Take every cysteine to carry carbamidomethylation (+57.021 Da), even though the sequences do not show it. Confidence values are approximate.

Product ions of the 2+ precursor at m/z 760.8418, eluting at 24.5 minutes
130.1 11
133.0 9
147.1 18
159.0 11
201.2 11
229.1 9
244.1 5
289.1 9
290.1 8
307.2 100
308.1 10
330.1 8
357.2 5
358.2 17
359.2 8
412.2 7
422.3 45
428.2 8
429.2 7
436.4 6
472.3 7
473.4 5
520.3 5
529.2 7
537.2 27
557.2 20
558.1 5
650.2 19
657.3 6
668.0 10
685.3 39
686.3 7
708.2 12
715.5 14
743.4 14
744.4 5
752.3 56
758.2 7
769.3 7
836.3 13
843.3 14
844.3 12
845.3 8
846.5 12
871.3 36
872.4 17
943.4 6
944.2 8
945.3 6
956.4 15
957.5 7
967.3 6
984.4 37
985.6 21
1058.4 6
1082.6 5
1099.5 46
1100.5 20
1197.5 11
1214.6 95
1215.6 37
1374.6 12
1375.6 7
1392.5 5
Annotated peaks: y1 147.1; y2 307.2; y3 422.3; y4 537.2; y5 650.2; y6 836.3; b3 357.2; b4 428.2; b5 557.2; b6 685.3; b7 871.3; b8 984.4; b9 1099.5; b10 1214.6; b11 1374.6; y1-NH3 130.1; y2-H2O 289.1; b8-NH3 967.3; b9-NH3 1082.6; b10-NH3 1197.5; a5 529.2; a6 657.3; a8 956.4; W immonium 159.0; b5 isotope 558.1; b6 isotope 686.3; b7 isotope 872.4; b8 isotope 985.6; b9 isotope 1100.5; b10 isotope 1215.6; b11 isotope 1375.6
Likeliest peptide: REAAEQWLDDCK
Match probability: 99%
Mods: only the fixed ones
Chemical formula: C63H97N19O23S
Bonds covered: 9 of 11
Source protein: Protein furry homolog-like (FRYL, O94915)
Protein positions: 2793-2804
Neutral mass: 1519.669 Da
Residues the ladder does not order: R1-A3

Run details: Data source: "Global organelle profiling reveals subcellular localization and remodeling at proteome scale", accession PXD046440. Organisms in this study: Homo sapiens and Human coronavirus OC43. Conditions of this sample: strain: HEK293; material: cells. Protease used: trypsin. Instrument: Orbitrap Fusion Lumos (fragmentation by HCD). Fragments were measured at unit resolution, so match them within 0.5 m/z.